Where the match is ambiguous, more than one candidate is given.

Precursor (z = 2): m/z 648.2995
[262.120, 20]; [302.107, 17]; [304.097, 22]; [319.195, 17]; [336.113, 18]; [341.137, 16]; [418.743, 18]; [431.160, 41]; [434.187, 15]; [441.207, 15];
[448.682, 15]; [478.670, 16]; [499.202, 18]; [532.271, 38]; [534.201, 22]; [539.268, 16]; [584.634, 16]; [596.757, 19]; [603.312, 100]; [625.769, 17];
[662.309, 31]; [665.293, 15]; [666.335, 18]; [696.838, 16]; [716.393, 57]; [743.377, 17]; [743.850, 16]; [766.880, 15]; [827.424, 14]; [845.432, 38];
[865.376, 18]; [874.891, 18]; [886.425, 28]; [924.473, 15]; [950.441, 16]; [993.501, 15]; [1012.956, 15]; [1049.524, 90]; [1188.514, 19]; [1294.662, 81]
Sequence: MDGFELAEEVR
ID confidence: 0.99
Elemental formula: C55H86N14O20S
Monoisotopic mass: 1294.5864 Da
Precursor error: -1.5 ppm
Intensity explained: 35%
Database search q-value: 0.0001
Residues the ladder does not order: M1-D2, E8-R11
Identified fragments: 304.097 = b3, 532.271 = y4, 603.312 = y5, 716.393 = y6, 827.424 = y7-H2O, 845.432 = y7, 1049.524 = y9

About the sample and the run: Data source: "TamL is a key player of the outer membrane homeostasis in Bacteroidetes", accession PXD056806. This one is from Flavobacterium johnsoniae. Sample details: medium: CYE medium. Proteolysis: trypsin. The mass spectrometer used for acquisition was timsTOF Pro.